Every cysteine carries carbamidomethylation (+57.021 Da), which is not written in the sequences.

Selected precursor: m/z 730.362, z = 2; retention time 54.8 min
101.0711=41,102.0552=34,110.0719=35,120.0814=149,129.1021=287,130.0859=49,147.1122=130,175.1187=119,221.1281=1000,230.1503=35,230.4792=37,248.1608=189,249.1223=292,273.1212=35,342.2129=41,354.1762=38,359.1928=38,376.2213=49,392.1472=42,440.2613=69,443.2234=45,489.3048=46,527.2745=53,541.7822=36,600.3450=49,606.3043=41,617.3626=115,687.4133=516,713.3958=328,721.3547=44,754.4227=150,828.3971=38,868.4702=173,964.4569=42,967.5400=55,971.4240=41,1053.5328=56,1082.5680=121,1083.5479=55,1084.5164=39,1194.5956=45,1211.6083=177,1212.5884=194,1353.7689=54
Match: TFEDVNHQLQTK [very high]
Theoretical neutral mass: 1458.7103 Da
Explained intensity: 71%
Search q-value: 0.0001
Precursor neutral mass: 1458.709 Da
Residues whose order the peaks leave open: T1-F2
Fragment annotation:
y(1): 147.11
y(2): 248.16
y(3): 376.22
y(4): 489.30
y(5): 617.36
y(6): 754.42
y(7): 868.47
y(8): 967.54
y(9): 1082.57
y(9)^2: 541.78
y(10): 1211.61
y(10)^2: 606.30
b(2): 249.12
b(8): 971.42
b(9): 1084.52
b(10): 1212.59
y(1)-H2O: 129.10
y(1)-NH3: 130.09
y(2)-H2O: 230.15
y(3)-NH3: 359.19
y(5)-NH3: 600.35
y(10)-NH3: 1194.60
a(2): 221.13
precursor-H2O^2: 721.35
int. FED: 392.15
immonium Q: 101.07
immonium E: 102.06
immonium H: 110.07
immonium F: 120.08

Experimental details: enzyme=trypsin. The mass spectrometer used for acquisition was Q Exactive.